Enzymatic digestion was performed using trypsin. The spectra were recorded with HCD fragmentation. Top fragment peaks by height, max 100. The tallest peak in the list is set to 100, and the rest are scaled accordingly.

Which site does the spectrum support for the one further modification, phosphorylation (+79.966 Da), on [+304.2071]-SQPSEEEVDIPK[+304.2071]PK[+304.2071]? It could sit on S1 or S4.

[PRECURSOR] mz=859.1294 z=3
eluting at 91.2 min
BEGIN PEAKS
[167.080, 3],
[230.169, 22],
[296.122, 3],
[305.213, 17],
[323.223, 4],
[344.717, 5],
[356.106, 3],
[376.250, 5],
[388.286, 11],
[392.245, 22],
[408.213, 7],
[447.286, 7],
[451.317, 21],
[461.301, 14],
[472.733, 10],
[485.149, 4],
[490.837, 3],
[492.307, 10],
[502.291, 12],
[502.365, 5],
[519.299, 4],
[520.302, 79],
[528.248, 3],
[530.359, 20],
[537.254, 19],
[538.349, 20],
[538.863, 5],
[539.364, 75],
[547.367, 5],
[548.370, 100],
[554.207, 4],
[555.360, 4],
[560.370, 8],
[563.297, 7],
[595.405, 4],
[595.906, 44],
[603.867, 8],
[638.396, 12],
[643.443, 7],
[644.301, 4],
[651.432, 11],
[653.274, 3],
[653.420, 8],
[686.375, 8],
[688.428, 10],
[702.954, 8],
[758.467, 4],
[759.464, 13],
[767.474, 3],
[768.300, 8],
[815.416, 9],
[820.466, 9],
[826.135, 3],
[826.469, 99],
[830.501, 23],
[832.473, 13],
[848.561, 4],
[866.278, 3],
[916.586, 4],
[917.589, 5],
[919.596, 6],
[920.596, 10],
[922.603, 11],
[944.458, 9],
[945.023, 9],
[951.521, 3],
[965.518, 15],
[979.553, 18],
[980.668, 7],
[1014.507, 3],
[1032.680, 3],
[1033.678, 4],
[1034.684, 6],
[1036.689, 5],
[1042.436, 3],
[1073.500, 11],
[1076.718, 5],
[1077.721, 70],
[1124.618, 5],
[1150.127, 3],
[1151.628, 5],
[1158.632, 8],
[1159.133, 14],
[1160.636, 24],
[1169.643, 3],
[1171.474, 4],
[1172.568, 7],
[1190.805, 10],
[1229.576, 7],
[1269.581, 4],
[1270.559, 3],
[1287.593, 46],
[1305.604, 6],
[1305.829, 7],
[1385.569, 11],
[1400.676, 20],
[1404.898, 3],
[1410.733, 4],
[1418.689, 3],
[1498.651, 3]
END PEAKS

Modified at S4: [+304.2071]-SQPS[+79.9663]EEEVDIPK[+304.2071]PK[+304.2071]. Ion(s) b1 at 392.245 and b2 at 520.302: match for S4, no match for S1.

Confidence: firm
Explained peaks: cleaved tag at 305.213, b1 at 392.245, y1 at 451.317, y3^2 at 490.837, a2 at 492.307, b2-H2O at 502.291, b2 at 520.302, y2-H2O at 530.359, y4^2 at 539.364, y2 at 548.370, y5^2 at 595.906, int. IPK[+304.2071] at 643.443, y6^2 at 653.420, b4-H3PO4 at 686.375, y7^2 at 702.954, y8-H2O^2 at 758.467, y8^2 at 767.474, b5-H3PO4 at 815.416, precursor-H3PO4^3 at 826.469, b6-H3PO4 at 944.458, b12-H3PO4^2 at 965.518, y12-H3PO4^2 at 979.553, y3 at 980.668, b12^2 at 1014.507, b6 at 1042.436, b7-H3PO4 at 1073.500, y4 at 1077.721, b7 at 1171.474, b8-H3PO4 at 1172.568, y5 at 1190.805, b9-H3PO4 at 1287.593, y6 at 1305.829, b9 at 1385.569, b10-H3PO4 at 1400.676, y7 at 1404.898, b10 at 1498.651